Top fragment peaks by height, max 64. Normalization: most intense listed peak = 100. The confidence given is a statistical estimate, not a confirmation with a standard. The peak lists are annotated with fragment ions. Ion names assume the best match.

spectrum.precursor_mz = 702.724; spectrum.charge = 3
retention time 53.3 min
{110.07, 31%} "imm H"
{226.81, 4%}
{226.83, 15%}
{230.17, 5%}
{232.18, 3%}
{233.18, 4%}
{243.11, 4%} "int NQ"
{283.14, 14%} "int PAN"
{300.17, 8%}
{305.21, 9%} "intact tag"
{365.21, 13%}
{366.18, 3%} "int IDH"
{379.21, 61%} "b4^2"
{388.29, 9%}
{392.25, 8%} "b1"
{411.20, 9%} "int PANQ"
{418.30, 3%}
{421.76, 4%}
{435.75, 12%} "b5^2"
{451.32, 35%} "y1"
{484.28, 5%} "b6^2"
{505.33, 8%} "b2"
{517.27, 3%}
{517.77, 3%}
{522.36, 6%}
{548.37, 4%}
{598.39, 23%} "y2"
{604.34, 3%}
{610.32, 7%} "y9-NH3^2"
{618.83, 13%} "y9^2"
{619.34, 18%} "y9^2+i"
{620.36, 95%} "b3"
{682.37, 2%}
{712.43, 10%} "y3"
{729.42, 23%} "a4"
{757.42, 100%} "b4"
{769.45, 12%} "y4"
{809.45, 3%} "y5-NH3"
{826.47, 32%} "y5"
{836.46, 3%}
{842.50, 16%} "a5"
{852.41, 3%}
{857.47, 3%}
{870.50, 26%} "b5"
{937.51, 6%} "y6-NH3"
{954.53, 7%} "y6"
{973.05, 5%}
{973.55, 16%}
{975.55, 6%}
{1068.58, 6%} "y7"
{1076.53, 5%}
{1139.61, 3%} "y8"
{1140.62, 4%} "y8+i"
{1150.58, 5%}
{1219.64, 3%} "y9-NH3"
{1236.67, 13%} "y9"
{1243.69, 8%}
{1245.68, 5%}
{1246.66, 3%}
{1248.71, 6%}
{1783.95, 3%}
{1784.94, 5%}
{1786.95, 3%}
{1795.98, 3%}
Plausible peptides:
* (tmtpro)-SIDHIPANQGGNFK(tmtpro) (near certain)
Molecular formula: C81[13C]14H150N22[15N]4O27; Matched intensity: 79%; Backbone bonds with an ion: 13 of 13; Source protein: Glutamate-1-semialdehyde 2,1-aminomutase (hemL, Q6MHT9); Taxon: Bdellovibrio bacteriovorus; Precursor neutral mass: 2105.150 Da

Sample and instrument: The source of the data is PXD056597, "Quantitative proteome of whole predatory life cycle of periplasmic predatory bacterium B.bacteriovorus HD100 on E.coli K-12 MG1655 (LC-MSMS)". The material is from Bdellovibrio bacteriovorus HD100. Conditions of this sample: strain: HD100 and K-12 MG1655; material: cell pellet; genotype: wild type; medium: Ca/HEPES buffer. Peptides were produced with trypsin as the protease. The experiment used Orbitrap Fusion Lumos as its mass spectrometer.